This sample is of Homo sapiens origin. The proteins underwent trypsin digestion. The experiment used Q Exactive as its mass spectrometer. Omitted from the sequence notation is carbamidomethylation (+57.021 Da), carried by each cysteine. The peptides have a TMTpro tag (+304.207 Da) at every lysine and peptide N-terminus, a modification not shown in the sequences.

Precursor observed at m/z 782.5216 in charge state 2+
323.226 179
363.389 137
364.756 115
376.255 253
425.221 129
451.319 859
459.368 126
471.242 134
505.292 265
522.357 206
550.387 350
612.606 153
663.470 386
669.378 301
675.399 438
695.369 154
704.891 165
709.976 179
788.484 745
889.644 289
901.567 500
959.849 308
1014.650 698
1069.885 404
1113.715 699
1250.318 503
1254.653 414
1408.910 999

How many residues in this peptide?
A total of 9 residues.

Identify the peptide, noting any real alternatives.
AEGILLLVK
ID confidence: secure, 99%

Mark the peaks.
b1 = 376.26, y1 = 451.32, b2 = 505.29, y2 = 550.39, y3 = 663.47, b4 = 675.40, b5 = 788.48, y5 = 889.64, b6 = 901.57, b7 = 1014.65, b8 = 1113.72

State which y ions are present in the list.
y1, y2, y3 and y5.